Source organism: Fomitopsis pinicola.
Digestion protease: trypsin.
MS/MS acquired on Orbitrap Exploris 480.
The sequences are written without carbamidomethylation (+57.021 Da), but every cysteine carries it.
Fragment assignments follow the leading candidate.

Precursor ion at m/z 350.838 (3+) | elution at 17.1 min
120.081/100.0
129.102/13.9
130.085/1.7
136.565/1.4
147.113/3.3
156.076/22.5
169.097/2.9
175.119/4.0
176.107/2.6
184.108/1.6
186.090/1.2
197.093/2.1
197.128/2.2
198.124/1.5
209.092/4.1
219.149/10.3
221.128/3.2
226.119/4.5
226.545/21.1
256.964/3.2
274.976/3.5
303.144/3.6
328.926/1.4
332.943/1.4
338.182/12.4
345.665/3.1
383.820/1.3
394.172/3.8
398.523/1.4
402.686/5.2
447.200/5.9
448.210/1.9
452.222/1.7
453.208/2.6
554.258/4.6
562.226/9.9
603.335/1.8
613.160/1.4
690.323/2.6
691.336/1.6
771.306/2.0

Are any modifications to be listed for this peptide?
Negative.

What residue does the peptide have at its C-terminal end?
Histidine (H)

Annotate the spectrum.
imm(F) at 120.081; y1 at 156.076; a2 at 219.149; y2 at 303.144; y6^2 at 345.665; y7-NH3^2 at 394.172; y7^2 at 402.686; y4 at 447.200; y8^2 at 452.222; y5 at 562.226; y6 at 690.323

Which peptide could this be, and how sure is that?
FVNKDGSFH, probability 99%

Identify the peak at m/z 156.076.
m/z 156.076 is assigned as y1, that is, the last residue (H), charge 1+.

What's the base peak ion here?
The signal at m/z 120.081 is annotated imm(F): the immonium ion of phenylalanine.

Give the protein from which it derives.
Catalase (FOMPIDRAFT_1147363, S8E811, Fomitopsis schrenkii), residues 210 to 218.

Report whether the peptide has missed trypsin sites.
The chain stayed uncut after K4, which makes 1.